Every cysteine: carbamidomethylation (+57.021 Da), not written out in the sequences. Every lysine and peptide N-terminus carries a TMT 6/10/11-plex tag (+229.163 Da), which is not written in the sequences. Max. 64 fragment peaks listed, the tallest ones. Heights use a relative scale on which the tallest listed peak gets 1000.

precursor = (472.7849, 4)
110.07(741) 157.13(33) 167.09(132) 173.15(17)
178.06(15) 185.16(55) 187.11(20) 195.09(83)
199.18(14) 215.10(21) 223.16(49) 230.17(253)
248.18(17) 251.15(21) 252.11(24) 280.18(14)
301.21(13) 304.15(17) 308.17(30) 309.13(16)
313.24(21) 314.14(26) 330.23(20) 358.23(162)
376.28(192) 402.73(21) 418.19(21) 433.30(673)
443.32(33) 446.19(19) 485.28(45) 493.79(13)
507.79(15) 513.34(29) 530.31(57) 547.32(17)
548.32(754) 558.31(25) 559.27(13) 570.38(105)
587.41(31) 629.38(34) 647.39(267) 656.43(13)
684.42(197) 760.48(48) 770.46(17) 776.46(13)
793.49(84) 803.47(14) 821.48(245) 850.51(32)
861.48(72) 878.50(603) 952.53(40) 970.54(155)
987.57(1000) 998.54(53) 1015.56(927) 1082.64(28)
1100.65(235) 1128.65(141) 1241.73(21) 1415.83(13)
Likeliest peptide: QLVNHGHILVDGK (firm, 99%)
Calculated mass: 1887.1096 Da; Error: +0.5 ppm; Intensity explained: 91%; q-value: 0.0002; Species: Staphylococcus aureus; Measured neutral mass: 1887.110 Da; Order not shown by the fragments: L2-V3
Identified fragments: 110.07 -> H immonium, 167.09 -> int. HG-CO, 187.11 -> int. VD-CO, 195.09 -> int. HG, 215.10 -> int. VD, 223.16 -> int. HI-CO, 230.17 -> tag ion, 251.15 -> int. HI, 252.11 -> int. NH, 308.17 -> int. GHI, 309.13 -> int. NHG, 330.23 -> a1, 358.23 -> b1, 376.28 -> y1, 402.73 -> b5-NH3^2, 433.30 -> y2, 443.32 -> a2, 446.19 -> int. NHGH, 530.31 -> y3-H2O, 548.32 -> y3, 570.38 -> b3, 629.38 -> y4-H2O, 647.39 -> y4, 656.43 -> a4, 684.42 -> b4, 760.48 -> y5, 793.49 -> a5, 803.47 -> b5-H2O, 821.48 -> b5, 850.51 -> a6, 861.48 -> b6-NH3, 878.50 -> b6, 987.57 -> a7, 998.54 -> b7-NH3, 1015.56 -> b7, 1100.65 -> a8, 1128.65 -> b8, 1241.73 -> b9

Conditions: In terms of species, the sample is from Staphylococcus aureus. Sample details: tmt mix: ticagrelor doses and temperatures (2D thermal proteome profiling). The protein sample was treated with trypsin for digestion. Instrument for these spectra: Q Exactive.